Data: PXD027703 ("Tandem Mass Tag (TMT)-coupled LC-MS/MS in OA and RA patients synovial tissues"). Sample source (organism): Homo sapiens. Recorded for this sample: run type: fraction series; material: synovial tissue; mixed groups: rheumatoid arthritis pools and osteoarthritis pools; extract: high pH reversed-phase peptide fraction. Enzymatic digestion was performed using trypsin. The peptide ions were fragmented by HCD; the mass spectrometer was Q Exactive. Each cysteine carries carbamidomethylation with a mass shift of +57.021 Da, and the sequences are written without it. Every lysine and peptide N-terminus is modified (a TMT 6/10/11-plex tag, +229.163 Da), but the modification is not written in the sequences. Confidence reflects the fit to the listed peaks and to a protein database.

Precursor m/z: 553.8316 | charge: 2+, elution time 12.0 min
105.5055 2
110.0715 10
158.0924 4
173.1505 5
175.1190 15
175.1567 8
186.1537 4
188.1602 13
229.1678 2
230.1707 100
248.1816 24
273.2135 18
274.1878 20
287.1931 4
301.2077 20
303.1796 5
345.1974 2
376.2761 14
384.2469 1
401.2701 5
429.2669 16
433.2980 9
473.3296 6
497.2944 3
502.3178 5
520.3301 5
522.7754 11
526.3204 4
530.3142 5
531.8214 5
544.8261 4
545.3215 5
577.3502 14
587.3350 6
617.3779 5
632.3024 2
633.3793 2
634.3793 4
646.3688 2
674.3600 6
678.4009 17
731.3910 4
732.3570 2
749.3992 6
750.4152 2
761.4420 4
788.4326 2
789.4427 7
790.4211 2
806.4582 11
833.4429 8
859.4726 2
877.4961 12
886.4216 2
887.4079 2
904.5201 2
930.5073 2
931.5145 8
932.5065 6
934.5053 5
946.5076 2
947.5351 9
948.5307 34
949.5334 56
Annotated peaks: 376.2761 -> y1 | 433.2980 -> y2 | 520.3301 -> y3 | 577.3502 -> y4 | 678.4009 -> y5 | 806.4582 -> y6 | 301.2077 -> b1 | 429.2669 -> b2 | 530.3142 -> b3 | 587.3350 -> b4 | 731.3910 -> b6 | 273.2135 -> a1 | 401.2701 -> a2 | 502.3178 -> a3 | 544.8261 -> prec-H2O++ | 545.3215 -> prec-NH3++ | 230.1707 -> cleaved tag
Putative peptide: AQTGSGK
Certainty: near certain, 99%
Also possible: -
Modifications: only the fixed ones
Calculated monoisotopic mass: 1105.6497 Da
Precursor mass error: -1.0 ppm
Cleavages seen: 6 of 6
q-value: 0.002
Measured neutral mass: 1105.649 Da
Termini: one end was not made by the enzyme
Order not shown by the fragments: none